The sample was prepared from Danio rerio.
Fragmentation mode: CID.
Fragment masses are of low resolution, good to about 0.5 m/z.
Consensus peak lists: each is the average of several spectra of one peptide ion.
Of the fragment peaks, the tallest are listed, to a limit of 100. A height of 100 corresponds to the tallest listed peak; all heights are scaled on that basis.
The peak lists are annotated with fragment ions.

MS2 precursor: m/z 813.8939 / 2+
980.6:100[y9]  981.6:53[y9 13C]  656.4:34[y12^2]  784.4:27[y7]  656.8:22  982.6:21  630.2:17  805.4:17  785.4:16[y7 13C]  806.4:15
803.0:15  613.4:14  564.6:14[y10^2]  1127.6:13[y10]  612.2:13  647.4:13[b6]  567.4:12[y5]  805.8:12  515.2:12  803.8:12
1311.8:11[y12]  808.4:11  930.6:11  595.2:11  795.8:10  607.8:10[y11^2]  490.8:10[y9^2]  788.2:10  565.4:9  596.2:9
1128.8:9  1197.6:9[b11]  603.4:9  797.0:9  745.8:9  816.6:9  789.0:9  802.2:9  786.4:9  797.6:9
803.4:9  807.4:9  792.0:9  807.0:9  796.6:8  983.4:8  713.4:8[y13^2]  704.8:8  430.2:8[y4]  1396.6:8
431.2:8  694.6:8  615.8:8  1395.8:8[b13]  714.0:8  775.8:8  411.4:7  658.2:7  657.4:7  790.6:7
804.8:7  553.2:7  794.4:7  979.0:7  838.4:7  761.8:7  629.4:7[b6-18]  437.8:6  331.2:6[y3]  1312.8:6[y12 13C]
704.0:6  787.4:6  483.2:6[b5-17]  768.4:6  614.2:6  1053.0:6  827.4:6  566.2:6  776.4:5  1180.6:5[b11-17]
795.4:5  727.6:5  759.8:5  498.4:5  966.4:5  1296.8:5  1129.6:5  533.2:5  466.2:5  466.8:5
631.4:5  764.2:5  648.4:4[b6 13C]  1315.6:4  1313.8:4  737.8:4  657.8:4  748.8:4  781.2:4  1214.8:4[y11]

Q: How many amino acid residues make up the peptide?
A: 15 amino acid residues.

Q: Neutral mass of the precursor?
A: It comes to 1625.773 Da, via (m/z − 1.00728) × 2.

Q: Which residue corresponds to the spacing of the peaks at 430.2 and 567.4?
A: The peaks are 137.2 apart, matching histidine (H) with residue mass 137.1.

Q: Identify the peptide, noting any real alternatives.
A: SNNPSFPVGC(cam)HVVGR, confident

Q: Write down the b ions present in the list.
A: b6, b11 and b13.

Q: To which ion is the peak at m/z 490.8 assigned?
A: m/z 490.8 corresponds to y9^2, i.e. the last 9 residues (PVGCHVVGR), charge 2+.